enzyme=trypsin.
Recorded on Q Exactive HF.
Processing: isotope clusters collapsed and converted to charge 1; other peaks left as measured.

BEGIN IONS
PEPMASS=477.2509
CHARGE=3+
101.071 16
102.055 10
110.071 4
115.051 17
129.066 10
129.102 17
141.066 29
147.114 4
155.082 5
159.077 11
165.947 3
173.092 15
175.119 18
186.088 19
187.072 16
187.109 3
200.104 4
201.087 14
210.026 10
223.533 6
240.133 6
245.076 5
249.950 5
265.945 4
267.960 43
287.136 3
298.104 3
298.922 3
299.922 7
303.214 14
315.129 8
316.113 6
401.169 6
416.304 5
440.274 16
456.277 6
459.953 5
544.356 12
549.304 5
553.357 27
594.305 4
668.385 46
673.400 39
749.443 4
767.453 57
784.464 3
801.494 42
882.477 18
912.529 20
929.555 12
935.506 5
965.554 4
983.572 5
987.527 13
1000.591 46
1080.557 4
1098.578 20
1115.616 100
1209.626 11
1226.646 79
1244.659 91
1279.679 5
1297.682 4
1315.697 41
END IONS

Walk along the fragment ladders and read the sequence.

Precursor (3+) at m/z 477.2509: neutral mass 1428.731 Da.

y series, reading in from the C-terminus, initial value water plus a proton (19.018):
y1 147.114: +128.096 = K
y2 303.214: +156.100 = R
y4 544.356: +241.142 = possibly L/I + Q (order not shown)
y5 673.400: +129.044 = E
y6 801.494: +128.094 = K
y7 929.555: +128.061 = Q
y8 1000.591: +71.036 = A
y9 1115.616: +115.025 = D
y10 1244.659: +129.043 = E
y11 1315.697: +71.038 = A
How far from the last y ion to MH+? 114.04 = possibly N, or G + G

b ladder (N-terminus first), start = proton (1.007):
b? 115.051: +114.044 = possibly N, or G + G
b? 186.088: +71.037 = A
b? 315.129: +129.041 = E

From these steps alone: <gap 114.044>AEDAQKE<gap 241.142>RK.

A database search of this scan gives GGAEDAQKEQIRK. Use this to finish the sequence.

114.044: GG, 114.043 by calculation
241.142: QI, 241.143 by calculation
Calculated mass 1428.732 Da; observed 1428.731 Da.

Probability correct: 0.99
Fragment ions:
- 147.114: y1
- 303.214: y2
- 544.356: y4
- 673.400: y5
- 801.494: y6
- 929.555: y7
- 1000.591: y8
- 1115.616: y9
- 1244.659: y10
- 1315.697: y11
- 115.051: b2
- 186.088: b3
- 315.129: b4
- 129.102: y1-H2O
- 784.464: y6-NH3
- 912.529: y7-NH3
- 456.277: y7-H2O++
- 983.572: y8-NH3
- 549.304: y9-H2O++
- 1226.646: y10-H2O
- 1297.682: y11-H2O
- 287.136: a4
- 129.066: internal-GA
- 159.077: internal-DA-CO
- 173.092: internal-AE-CO
- 187.072: internal-DA
- 200.104: internal-AQ
- 201.087: internal-AE
- 245.076: internal-ED
- 298.104: internal-AED-H2O
- 316.113: internal-AED
- 101.071: imm. Q
- 102.055: imm. E